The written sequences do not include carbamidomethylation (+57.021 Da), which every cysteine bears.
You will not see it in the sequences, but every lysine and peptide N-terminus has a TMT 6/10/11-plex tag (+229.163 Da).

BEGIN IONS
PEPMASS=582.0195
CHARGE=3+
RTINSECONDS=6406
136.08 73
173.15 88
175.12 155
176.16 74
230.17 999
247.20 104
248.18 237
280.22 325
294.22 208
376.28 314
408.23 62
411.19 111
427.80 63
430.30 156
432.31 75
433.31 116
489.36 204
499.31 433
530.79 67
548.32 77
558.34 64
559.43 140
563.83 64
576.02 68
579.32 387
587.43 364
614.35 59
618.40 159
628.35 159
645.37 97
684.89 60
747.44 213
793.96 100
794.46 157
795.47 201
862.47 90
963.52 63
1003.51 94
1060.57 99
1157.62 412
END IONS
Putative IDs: {"KPPTDEELK": "confident, 99%"}
Error: -1.2 ppm | Matched intensity: 66% | Protein's organism: Homo sapiens | Observed mass: 1743.037 Da | Order taken from the database: none
Labelled peaks:
| m/z | ion |
|---|---|
| 376.28 | y1 |
| 489.36 | y2 |
| 618.40 | y3 |
| 747.44 | y4 |
| 862.47 | y5 |
| 963.52 | y6 |
| 1060.57 | y7 |
| 530.79 | y7²⁺ |
| 1157.62 | y8 |
| 579.32 | y8²⁺ |
| 587.43 | b1 |
| 294.22 | b1²⁺ |
| 499.31 | b5²⁺ |
| 563.83 | b6²⁺ |
| 628.35 | b7²⁺ |
| 684.89 | b8²⁺ |
| 559.43 | a1 |
| 576.02 | precursor-H2O³⁺ |
| 411.19 | internal PPTD |
| 230.17 | whole tag |

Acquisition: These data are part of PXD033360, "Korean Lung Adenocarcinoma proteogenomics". Sample origin: Homo sapiens. Proteolysis: trypsin. Instrument = Q Exactive; fragmentation = HCD.